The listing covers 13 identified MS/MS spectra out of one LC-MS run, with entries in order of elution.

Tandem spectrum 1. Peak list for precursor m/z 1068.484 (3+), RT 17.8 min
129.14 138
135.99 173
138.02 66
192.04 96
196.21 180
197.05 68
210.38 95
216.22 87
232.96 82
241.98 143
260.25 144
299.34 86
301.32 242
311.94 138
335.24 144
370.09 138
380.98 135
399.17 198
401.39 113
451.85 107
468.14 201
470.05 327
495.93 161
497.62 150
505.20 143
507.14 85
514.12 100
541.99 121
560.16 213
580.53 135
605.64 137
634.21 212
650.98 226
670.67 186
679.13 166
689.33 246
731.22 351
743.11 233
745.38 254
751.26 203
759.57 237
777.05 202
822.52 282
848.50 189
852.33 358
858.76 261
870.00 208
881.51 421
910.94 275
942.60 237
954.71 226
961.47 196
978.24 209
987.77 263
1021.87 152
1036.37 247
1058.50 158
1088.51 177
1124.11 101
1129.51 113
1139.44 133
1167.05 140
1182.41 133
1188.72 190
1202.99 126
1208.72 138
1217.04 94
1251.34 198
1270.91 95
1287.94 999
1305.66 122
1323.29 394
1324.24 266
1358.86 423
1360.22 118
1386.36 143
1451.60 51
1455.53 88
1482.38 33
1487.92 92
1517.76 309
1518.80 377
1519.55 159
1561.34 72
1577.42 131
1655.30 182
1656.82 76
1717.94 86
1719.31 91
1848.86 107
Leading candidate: EDTAAAAPEATNSEEAKPATEEAPAASSTEEK
ID confidence: fairly confident, 90%
Molecular formula: C130H207N35O59
Protein: Myristoylated alanine-rich C-kinase substrate (marcks.L, A0A974HJJ2)
Order not shown by the fragments: E1-A5, P8-A10, N12-E15, A16-K17, P18-E22, A23-P24, A26-K32
Interpreted peaks:
- y7+, 751.26
- y8+, 822.52
- y10++, 495.93
- y15+, 1517.76
- y15++, 759.57
- y21++, 1088.51
- y22++, 1139.44
- y25++, 1287.94
- y26++, 1323.29
- y27++, 1358.86
- b15+, 1487.92
- y1-H2O+, 129.14
- b4-H2O+, 399.17

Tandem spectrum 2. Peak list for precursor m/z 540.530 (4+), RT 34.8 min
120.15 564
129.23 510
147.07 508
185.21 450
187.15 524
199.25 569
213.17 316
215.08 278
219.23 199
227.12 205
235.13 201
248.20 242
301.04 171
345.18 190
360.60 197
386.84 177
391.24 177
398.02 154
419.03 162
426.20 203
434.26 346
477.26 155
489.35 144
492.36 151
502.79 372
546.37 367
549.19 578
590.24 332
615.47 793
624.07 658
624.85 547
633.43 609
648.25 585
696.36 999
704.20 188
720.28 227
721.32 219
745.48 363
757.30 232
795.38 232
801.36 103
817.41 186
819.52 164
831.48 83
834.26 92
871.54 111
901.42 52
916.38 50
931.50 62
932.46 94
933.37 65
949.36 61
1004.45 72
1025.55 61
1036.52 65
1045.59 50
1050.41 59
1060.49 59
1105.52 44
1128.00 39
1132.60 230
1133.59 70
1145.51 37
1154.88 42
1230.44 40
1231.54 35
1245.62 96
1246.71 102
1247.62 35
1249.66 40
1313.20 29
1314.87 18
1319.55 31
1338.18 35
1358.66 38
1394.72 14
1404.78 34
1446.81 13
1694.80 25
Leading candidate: LVTSHSLHESSSVFVDSVTK
ID confidence: confident, 99%
Molecular formula: C94H151N25O33
Order not shown by the fragments: L1-V2, T3-E9, S17-V18
Interpreted peaks:
- y1+, 147.07
- y2+, 248.20
- y4+, 434.26
- y5+, 549.19
- y6+, 648.25
- y7+, 795.38
- b2+, 213.17
- b9+, 1004.45
- b9++, 502.79
- b10++, 546.37
- b11++, 590.24
- b12++, 633.43
- y10-H2O+, 1050.41
- b7-H2O+, 720.28
- a2+, 185.21
- F immonium, 120.15

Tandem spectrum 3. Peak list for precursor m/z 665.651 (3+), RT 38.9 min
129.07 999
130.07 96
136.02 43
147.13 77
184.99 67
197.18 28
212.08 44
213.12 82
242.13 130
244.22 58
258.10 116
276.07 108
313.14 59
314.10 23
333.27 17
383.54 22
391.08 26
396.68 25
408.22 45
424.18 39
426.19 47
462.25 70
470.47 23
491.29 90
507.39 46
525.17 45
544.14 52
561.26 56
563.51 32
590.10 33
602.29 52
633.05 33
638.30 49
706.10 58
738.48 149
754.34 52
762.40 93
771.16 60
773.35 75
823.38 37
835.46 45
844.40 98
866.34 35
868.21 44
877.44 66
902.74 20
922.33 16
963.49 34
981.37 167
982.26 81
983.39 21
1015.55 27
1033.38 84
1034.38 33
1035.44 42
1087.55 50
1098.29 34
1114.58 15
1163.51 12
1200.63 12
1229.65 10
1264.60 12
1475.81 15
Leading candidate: QEPVCRCLAGFAGQRCEK
ID confidence: fairly confident, 90%
Molecular formula: C82H135N27O25S3
Order not shown by the fragments: Q1-E2, P3-A12, G13-C16
Interpreted peaks:
- y1+, 147.13
- y2+, 276.07
- b2+, 258.10
- b12++, 638.30
- y1-H2O+, 129.07
- y7-H2O+, 773.35
- y14-H2O++, 762.40
- a4+, 426.19

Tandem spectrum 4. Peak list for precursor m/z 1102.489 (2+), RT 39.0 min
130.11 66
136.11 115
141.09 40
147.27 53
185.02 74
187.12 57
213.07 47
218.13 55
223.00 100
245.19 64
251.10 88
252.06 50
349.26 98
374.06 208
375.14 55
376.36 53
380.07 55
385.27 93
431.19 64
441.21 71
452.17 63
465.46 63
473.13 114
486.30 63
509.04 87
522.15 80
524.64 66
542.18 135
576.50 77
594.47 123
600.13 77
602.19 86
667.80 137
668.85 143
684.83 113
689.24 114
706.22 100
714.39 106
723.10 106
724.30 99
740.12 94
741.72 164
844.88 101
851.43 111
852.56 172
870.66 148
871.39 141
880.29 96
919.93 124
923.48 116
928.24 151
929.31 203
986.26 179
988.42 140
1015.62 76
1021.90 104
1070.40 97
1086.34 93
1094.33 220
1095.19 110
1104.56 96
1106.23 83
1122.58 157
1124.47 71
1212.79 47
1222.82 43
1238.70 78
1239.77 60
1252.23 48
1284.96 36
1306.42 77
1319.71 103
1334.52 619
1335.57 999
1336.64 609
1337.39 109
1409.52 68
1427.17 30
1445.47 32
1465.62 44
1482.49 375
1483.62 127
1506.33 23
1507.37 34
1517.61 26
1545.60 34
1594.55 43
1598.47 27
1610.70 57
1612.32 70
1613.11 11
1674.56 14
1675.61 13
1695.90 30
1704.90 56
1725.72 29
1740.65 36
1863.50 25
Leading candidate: YSVDEEFPDLSAHNNHMAK
ID confidence: confident, 99%
Molecular formula: C95H138N26O33S
Order not shown by the fragments: Y1-S2, P8-D9, L10-A12
Interpreted peaks:
- y1+, 147.27
- y2+, 218.13
- y3+, 349.26
- y4+, 486.30
- y6+, 714.39
- y7+, 851.43
- y10+, 1122.58
- y12+, 1334.52
- y12++, 667.80
- y13++, 741.72
- y14+, 1610.70
- y16++, 928.24
- b2+, 251.10
- b4+, 465.46
- b5+, 594.47
- y1-NH3+, 130.11
- y10-H2O+, 1104.56
- b5-H2O+, 576.50
- b7-H2O+, 852.56
- b12-H2O+, 1335.57
- b7+ or y15++, 870.66
- b12-H2O+ isotope, 1336.64

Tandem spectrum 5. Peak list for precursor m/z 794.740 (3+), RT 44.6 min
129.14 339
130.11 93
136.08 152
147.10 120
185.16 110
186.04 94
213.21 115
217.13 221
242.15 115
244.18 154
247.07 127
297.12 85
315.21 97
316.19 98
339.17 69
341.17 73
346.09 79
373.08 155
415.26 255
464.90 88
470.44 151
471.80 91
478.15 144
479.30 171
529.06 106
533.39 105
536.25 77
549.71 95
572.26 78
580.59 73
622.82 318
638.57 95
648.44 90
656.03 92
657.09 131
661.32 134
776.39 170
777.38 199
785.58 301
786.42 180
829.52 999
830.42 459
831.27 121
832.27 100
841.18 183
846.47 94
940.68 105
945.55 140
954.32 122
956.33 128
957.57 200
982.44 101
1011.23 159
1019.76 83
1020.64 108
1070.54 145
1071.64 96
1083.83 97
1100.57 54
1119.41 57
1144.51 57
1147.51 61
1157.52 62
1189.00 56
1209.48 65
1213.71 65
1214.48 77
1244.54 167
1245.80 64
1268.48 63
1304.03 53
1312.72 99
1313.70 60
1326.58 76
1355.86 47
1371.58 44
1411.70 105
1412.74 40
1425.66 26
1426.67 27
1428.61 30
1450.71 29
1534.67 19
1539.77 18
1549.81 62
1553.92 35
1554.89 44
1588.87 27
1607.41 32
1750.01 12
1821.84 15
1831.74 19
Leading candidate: SEVGVGGEKEPSGVLQPAQGMVAR
ID confidence: confident, 99%
Molecular formula: C100H168N30O35S
Protein: Zinc finger protein 609 isoform X1 (znf609.S, A0A1L8GT89)
Order not shown by the fragments: S1-E2, G7-K9, E10-G13, P17-A18, G20-M21, V22-R24
Interpreted peaks:
- y5+, 533.39
- y6+, 661.32
- y8+, 829.52
- y8++, 415.26
- y9+, 957.57
- y9++, 479.30
- y10+, 1070.54
- y15+, 1539.77
- y19++, 956.33
- y22++, 1083.83
- b2+, 217.13
- b3+, 316.19
- b4+, 373.08
- b6+, 529.06
- b13+, 1213.71
- b14+, 1312.72
- b14++, 657.09
- b15+, 1425.66
- b16+, 1553.92
- b16++, 777.38
- b21++, 1019.76
- b20++ or b10-H2O+, 954.32
- y8+ isotope, 830.42
- y10+ isotope, 1071.64
- b15+ isotope, 1426.67

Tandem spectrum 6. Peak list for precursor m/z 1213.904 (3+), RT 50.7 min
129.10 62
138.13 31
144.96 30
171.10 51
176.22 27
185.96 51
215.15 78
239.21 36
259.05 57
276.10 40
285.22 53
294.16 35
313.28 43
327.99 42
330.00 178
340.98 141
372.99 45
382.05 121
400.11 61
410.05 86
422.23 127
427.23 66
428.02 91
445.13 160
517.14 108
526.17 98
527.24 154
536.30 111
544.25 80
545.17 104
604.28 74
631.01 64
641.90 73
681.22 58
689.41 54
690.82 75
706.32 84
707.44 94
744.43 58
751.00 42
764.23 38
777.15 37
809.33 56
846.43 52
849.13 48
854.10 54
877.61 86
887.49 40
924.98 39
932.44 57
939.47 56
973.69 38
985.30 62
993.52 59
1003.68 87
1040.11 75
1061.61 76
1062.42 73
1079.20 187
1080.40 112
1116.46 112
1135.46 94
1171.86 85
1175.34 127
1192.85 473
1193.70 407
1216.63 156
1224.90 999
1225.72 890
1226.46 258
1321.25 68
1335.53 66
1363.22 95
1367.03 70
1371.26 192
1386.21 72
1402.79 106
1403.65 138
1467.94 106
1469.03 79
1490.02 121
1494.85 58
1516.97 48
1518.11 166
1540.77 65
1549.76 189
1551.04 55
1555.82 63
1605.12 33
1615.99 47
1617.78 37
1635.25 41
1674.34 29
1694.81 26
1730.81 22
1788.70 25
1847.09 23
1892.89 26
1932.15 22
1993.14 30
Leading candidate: SGNADVYENEIPGGQYTNLHFQAHSM(+15.99)GLGNKFK
ID confidence: confident, 99%
Molecular formula: C159H235N45O52S
Order not shown by the fragments: S1-G2, N9-E10, P12-G14, Q15-Y16, T17-N18, H20-M26, L28-G29, F32-K33
Interpreted peaks:
- y2+, 294.16
- y3+, 422.23
- y4+, 536.30
- y6+, 706.32
- y7++, 382.05
- y14+, 1617.78
- y14++, 809.33
- y15+, 1730.81
- y17++, 973.69
- y22++, 1224.90
- y25++, 1402.79
- b2+, 144.96
- b3+, 259.05
- b4+, 330.00
- b5+, 445.13
- b6+, 544.25
- b7+, 707.44
- b10+, 1079.20
- b11+, 1192.85
- b14+, 1403.65
- b16+, 1694.81
- b27++, 1467.94
- y1-H2O+, 129.10
- y2-H2O+, 276.10
- b5-H2O+, 427.23
- b5-NH3+, 428.02
- b6-H2O+, 526.17
- b6-NH3+, 527.24
- b9-H2O+, 932.44
- y10-H2O+ or b31+++, 1116.46
- b11+ isotope, 1193.70

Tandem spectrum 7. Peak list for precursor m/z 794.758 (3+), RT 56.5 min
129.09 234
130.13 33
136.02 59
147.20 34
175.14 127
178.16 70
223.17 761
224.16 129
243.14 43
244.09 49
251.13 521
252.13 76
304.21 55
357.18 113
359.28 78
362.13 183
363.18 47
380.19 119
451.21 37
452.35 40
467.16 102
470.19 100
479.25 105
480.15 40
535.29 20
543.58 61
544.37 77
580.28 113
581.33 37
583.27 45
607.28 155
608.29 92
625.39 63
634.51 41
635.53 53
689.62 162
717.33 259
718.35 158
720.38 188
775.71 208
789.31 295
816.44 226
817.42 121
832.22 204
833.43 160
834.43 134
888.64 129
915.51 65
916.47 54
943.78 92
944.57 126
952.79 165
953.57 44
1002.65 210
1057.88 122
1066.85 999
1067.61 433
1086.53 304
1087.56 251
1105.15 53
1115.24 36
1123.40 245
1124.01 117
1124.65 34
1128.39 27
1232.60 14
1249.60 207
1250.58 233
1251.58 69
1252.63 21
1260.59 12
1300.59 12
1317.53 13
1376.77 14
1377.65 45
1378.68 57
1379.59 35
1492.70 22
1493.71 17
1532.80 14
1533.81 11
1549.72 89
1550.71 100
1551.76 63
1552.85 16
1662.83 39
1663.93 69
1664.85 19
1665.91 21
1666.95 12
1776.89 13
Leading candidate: HIEVQILGDKYGNVVHLYER
ID confidence: confident, 99%
Molecular formula: C108H168N30O31
Order not shown by the fragments: G12-N13, Y18-E19
Interpreted peaks:
- y1+, 175.14
- y3+, 467.16
- y4+, 580.28
- y5+, 717.33
- y5++, 359.28
- y6+, 816.44
- y7+, 915.51
- y9+, 1086.53
- y10+, 1249.60
- y10++, 625.39
- y11+, 1377.65
- y11++, 689.62
- y12+, 1492.70
- y13+, 1549.72
- y14+, 1662.83
- y14++, 832.22
- y15++, 888.64
- y16++, 952.79
- y18++, 1066.85
- y19++, 1123.40
- b2+, 251.13
- b3+, 380.19
- b4+, 479.25
- b5+, 607.28
- b6+, 720.38
- b15+, 1665.91
- b3-H2O+, 362.13
- a2+, 223.17
- a4+, 451.21
- y13++ or b14-NH3++, 775.71
- Y immonium, 136.02
- b3-H2O+ isotope, 363.18
- b4+ isotope, 480.15
- y4+ isotope, 581.33
- y5+ isotope, 718.35
- y6+ isotope, 817.42
- y9+ isotope, 1087.56
- y12+ isotope, 1493.71
- y13+ isotope, 1550.71
- b15+ isotope, 1666.95

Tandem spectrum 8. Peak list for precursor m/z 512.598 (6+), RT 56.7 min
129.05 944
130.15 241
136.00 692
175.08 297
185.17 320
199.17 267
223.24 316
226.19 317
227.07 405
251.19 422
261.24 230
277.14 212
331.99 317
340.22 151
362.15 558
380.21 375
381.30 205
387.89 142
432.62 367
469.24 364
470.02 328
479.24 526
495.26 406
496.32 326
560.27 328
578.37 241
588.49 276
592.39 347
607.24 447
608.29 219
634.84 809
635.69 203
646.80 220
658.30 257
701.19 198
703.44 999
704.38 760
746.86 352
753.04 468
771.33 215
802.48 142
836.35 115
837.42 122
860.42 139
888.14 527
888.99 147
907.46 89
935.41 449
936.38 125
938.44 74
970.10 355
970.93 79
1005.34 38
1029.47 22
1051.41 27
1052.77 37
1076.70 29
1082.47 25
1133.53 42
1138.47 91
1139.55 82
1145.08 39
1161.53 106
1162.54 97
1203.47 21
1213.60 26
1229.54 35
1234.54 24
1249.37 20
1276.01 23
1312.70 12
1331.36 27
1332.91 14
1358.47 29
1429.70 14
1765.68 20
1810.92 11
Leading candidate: HIEVQILGDKYGNVVHLYERDCSVQR
ID confidence: confident, 99%
Molecular formula: C134H212N40O41S
Protein: Pyruvate carboxylase (pc.L, A0A974D4L2)
Order not shown by the fragments: H1-I2, G8-K10, G12-N13, V15-H16, Y18-D21, C22-Q25
Interpreted peaks:
- y1+, 175.08
- y5+, 592.39
- y9++, 578.37
- y10++, 634.84
- y12++, 753.04
- y13++, 802.48
- y15++, 888.14
- y16+++, 646.80
- y19+++, 746.86
- b2+, 251.19
- b3+, 380.21
- b4+, 479.24
- b5+, 607.24
- b10+, 1133.53
- y9-NH3+, 1138.47
- b3-H2O+, 362.15
- a2+, 223.24
- y11++ or b6-NH3+, 703.44
- Y immonium, 136.00
- b5+ isotope, 608.29
- y9-NH3+ isotope, 1139.55

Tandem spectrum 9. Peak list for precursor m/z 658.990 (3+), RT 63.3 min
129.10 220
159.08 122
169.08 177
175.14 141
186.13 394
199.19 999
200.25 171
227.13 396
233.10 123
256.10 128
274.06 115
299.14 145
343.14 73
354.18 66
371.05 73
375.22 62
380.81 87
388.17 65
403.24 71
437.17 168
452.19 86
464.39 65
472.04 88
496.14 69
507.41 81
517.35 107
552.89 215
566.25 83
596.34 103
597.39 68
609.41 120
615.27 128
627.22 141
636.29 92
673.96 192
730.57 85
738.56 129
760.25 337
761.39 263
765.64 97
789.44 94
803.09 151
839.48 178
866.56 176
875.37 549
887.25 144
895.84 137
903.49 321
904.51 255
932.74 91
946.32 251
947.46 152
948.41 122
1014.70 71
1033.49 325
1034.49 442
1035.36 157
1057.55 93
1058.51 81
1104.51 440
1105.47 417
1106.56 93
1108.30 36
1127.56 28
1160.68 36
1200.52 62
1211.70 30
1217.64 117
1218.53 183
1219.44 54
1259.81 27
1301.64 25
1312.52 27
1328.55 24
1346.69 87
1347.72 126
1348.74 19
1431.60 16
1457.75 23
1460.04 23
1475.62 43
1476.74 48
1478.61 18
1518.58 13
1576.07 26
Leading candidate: LLGSEEELASWGHEYVR
ID confidence: confident, 99%
Molecular formula: C88H131N23O29
Order not shown by the fragments: G3-S4, G12-H13
Interpreted peaks:
- y1+, 175.14
- y2+, 274.06
- y3+, 437.17
- y4+, 566.25
- y6+, 760.25
- y6++, 380.81
- y7+, 946.32
- y8+, 1033.49
- y8++, 517.35
- y9+, 1104.51
- y9++, 552.89
- y10+, 1217.64
- y10++, 609.41
- y11+, 1346.69
- y11++, 673.96
- y12+, 1475.62
- y12++, 738.56
- y13++, 803.09
- y15++, 875.37
- b2+, 227.13
- b4+, 371.05
- b4++, 186.13
- y10-NH3+, 1200.52
- y11-H2O+, 1328.55
- y12-H2O+, 1457.75
- a2+, 199.19
- a3+ or y2-H2O+, 256.10
- W immonium, 159.08
- y7+ isotope, 947.46
- y12+ isotope, 1476.74

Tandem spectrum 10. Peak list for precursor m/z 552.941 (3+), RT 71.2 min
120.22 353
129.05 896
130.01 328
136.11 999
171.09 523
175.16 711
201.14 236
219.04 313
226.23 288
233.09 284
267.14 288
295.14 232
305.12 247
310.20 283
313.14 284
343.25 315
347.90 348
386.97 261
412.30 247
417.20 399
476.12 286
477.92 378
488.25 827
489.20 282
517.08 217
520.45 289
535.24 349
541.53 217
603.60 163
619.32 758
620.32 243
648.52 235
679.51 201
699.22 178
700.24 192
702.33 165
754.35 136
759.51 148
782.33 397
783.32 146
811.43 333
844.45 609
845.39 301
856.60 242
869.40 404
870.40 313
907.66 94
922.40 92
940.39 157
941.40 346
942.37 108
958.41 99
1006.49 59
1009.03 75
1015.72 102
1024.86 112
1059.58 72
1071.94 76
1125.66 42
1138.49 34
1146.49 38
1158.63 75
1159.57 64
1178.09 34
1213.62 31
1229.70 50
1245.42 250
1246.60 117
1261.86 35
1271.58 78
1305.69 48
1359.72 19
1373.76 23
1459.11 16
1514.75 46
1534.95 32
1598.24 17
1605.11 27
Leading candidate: VVNVSSMASYMALER
ID confidence: confident, 99%
Molecular formula: C70H117N19O23S2
Protein: carbonyl reductase (NADPH) (cbr1.3.L, A0A1L8HCP8)
Order not shown by the fragments: V1-N3, S6-M7, L13-E14
Interpreted peaks:
- y1+, 175.16
- y3+, 417.20
- y4+, 488.25
- y5+, 619.32
- y5++, 310.20
- y6+, 782.33
- y7+, 869.40
- y8+, 940.39
- y10+, 1158.63
- y11+, 1245.42
- b3+, 313.14
- b4+, 412.30
- y8-H2O+, 922.40
- b3-H2O+, 295.14
- a2+, 171.09
- Y immonium, 136.11
- y4+ isotope, 489.20
- y5+ isotope, 620.32
- y6+ isotope, 783.32
- y10+ isotope, 1159.57
- y11+ isotope, 1246.60

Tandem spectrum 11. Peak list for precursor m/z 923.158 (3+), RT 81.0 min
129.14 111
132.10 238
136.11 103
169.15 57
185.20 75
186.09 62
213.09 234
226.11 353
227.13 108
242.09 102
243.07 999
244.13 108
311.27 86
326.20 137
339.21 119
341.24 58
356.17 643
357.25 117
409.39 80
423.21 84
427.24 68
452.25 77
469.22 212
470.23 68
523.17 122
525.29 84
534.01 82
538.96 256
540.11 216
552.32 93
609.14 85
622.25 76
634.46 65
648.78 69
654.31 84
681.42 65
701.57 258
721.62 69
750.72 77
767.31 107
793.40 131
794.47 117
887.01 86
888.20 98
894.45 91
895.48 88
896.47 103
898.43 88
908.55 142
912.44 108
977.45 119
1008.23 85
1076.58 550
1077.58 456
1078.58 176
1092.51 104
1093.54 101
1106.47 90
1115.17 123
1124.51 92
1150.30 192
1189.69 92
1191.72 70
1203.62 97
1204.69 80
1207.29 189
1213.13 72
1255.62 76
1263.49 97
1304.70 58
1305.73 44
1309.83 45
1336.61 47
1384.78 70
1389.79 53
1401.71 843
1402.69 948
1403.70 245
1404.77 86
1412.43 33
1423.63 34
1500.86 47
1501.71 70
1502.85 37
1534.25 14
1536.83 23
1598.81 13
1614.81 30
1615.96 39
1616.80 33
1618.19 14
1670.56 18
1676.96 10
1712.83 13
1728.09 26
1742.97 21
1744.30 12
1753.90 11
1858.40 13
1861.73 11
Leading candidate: NQIIANNGSIQNVPDIPADLKELYK
ID confidence: confident, 99%
Molecular formula: C122H199N33O40
Order not shown by the fragments: N1-Q2, A5-N6, N7-S9, P17-A18, L20-K21, L23-K25
Interpreted peaks:
- y3+, 423.21
- y4+, 552.32
- y6+, 793.40
- y7+, 908.55
- y9+, 1076.58
- y10+, 1189.69
- y11+, 1304.70
- y12+, 1401.71
- y12++, 701.57
- y13+, 1500.86
- y14+, 1614.81
- y15+, 1742.97
- y21++, 1150.30
- y21+++, 767.31
- y23++, 1263.49
- b2+, 243.07
- b3+, 356.17
- b4+, 469.22
- b6+, 654.31
- b9+, 912.44
- b12++, 634.46
- y1-H2O+, 129.14
- y12-NH3+, 1384.78
- b3-NH3+, 339.21
- b4-NH3+, 452.25
- b5-NH3+, 523.17
- b9-H2O+, 894.45
- b2-NH3+ or b4-H2O++, 226.11
- y9++ or y14+++, 538.96
- Y immonium, 136.11
- b3+ isotope, 357.25
- b4+ isotope, 470.23
- y9+ isotope, 1077.58
- y11+ isotope, 1305.73

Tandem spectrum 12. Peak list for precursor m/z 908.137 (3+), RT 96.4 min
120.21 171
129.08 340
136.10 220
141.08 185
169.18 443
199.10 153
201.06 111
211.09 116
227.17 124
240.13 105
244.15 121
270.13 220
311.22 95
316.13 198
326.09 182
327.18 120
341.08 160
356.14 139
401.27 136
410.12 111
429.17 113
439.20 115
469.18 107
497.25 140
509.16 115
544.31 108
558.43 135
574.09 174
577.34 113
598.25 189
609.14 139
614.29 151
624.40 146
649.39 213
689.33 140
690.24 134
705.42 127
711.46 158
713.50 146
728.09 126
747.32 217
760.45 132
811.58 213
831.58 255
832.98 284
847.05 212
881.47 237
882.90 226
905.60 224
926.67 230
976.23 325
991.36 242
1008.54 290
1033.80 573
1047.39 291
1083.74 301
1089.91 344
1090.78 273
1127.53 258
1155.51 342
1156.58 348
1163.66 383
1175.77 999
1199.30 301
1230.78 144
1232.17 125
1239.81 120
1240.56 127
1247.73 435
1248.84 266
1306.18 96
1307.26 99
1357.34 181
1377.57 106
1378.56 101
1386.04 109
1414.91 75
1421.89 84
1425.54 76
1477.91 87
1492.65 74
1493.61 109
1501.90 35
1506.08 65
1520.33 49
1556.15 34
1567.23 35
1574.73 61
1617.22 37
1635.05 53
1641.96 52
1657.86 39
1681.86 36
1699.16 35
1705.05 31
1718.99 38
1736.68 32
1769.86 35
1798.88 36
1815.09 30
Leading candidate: (+42.01)-SVPAFIDVTEEDQAAELRAYLKSK
ID confidence: fairly confident, 90%
Molecular formula: C121H192N30O41
Order not shown by the fragments: S1-V2, T9-E10, D12-K24
Interpreted peaks:
- y13+, 1492.65
- y13++, 747.32
- y14++, 811.58
- y16++, 926.67
- y17++, 976.23
- y18++, 1033.80
- y19++, 1089.91
- y20++, 1163.66
- y21++, 1199.30
- y22++, 1247.73
- b3+, 326.09
- b5+, 544.31
- b11+, 1230.78
- y1-H2O+, 129.08
- b2-H2O+, 211.09
- a2+, 201.06
- y12++ or y18+++, 689.33
- F immonium, 120.21
- Y immonium, 136.10

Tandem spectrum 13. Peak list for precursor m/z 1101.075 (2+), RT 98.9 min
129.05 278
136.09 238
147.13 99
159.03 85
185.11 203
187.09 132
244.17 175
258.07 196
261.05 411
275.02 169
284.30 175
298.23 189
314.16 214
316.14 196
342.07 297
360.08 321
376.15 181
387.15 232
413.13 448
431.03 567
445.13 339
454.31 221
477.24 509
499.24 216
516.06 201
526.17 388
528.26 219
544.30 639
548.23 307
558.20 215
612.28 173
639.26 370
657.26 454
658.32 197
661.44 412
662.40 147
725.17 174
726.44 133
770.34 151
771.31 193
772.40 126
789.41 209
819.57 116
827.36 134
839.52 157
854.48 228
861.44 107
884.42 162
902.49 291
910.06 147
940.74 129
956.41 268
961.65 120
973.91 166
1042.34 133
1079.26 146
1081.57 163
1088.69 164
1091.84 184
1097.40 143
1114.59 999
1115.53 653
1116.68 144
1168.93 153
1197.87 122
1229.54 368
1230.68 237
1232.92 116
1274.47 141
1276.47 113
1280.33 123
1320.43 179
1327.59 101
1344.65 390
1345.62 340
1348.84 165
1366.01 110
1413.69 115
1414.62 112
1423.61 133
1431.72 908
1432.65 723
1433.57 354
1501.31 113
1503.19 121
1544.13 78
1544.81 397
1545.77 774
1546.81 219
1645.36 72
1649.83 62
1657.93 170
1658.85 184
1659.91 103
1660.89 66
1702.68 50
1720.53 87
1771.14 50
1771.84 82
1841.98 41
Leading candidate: EMVALLLSDDPDLQLATTQK
ID confidence: confident, 99%
Molecular formula: C95H161N23O34S
Order not shown by the fragments: E1-M2, P11-D12
Interpreted peaks:
- y1+, 147.13
- y2+, 275.02
- y3+, 376.15
- y4+, 477.24
- y5+, 548.23
- y6+, 661.44
- y7+, 789.41
- y8+, 902.49
- y10+, 1114.59
- y11+, 1229.54
- y12+, 1344.65
- y13+, 1431.72
- y14+, 1544.81
- y15+, 1657.93
- y17+, 1841.98
- b2+, 261.05
- b3+, 360.08
- b4+, 431.03
- b5+, 544.30
- b6+, 657.26
- b7+, 770.34
- y1-H2O+, 129.05
- y2-NH3+, 258.07
- y12-NH3+, 1327.59
- y13-H2O+, 1413.69
- b3-H2O+, 342.07
- b4-H2O+, 413.13
- b5-H2O+, 526.17
- b6-H2O+, 639.26
- b8-H2O+, 839.52
- b6+ isotope, 658.32
- y6+ isotope, 662.40
- y10+ isotope, 1115.53
- y11+ isotope, 1230.68
- y12+ isotope, 1345.62
- y13+ isotope, 1432.65
- y15+ isotope, 1658.85

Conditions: The sample was taken from Xenopus laevis. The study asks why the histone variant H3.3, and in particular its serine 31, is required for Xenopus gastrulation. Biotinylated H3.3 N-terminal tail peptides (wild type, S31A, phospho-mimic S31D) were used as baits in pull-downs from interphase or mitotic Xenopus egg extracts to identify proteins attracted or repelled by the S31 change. Experimental condition: material: egg extract; extract: biotinylated H3.3 N-terminal tail peptide pull-down, streptavidin beads. Protease for the digest: trypsin. Measured on Orbitrap Fusion (HCD). Fragments were measured at unit resolution, so match them within 0.5 m/z.